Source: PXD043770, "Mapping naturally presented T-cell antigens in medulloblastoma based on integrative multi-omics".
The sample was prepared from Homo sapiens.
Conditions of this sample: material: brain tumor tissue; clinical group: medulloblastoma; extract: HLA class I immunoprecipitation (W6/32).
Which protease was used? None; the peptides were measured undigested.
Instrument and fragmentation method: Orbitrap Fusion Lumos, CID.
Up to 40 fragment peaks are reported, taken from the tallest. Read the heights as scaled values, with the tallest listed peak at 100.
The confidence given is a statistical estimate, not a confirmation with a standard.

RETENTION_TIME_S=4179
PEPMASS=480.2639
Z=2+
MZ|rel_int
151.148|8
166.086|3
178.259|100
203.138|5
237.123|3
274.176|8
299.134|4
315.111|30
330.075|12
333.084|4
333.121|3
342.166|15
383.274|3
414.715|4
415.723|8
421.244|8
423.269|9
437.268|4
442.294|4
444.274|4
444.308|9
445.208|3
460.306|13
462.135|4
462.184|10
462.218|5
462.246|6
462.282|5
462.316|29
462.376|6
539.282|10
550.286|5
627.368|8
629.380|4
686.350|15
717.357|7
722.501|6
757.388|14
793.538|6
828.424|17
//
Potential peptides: {"ALPQEFAAL": "85%", "VPNVEFALA": "10%"}
Precursor error: +0.9 ppm
Share of listed intensity explained: 19%
Backbone bonds with an ion: 5 of 8
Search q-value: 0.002
Neutral mass: 958.513 Da
Residues whose order the peaks leave open: A1-Q4
Fragment assignments (best match): 203.138 [y2]; 274.176 [y3]; 421.244 [y4]; 550.286 [y5]; 539.282 [b5]; 686.350 [b6]; 757.388 [b7]; 828.424 [b8]